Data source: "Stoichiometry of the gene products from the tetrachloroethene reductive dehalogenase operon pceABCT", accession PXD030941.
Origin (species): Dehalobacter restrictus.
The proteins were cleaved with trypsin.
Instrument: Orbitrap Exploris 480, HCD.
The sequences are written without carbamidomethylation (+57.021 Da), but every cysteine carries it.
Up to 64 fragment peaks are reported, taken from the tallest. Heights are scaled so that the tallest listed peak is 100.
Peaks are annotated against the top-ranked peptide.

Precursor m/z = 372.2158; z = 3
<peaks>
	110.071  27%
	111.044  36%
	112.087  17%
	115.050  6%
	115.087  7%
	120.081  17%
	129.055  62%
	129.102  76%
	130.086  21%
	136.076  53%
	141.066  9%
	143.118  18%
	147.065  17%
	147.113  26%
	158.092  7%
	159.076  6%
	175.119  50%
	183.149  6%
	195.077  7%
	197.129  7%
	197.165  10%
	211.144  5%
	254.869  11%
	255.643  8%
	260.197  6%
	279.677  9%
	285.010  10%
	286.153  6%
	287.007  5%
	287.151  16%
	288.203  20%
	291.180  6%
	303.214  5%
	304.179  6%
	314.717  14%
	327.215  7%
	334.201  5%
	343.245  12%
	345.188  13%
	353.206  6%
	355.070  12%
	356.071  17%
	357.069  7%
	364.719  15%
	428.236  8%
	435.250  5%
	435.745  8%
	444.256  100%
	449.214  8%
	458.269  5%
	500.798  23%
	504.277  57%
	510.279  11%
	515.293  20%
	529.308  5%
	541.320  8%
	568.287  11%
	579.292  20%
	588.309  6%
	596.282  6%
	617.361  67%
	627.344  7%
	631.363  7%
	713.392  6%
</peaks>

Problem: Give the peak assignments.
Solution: 175.119 (y1), 303.214 (y2), 444.256 (y7 2+), 500.798 (y8 2+), 334.201 (y8 3+), 529.308 (y9 2+), 353.206 (y9 3+), 115.050 (b2), 158.092 (y1-NH3), 435.250 (y7-H2O 2+), 435.745 (y7-NH3 2+), 112.087 (imm. R-NH3)

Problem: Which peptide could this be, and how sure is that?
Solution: GGIGREELKR
Conf.: 0.99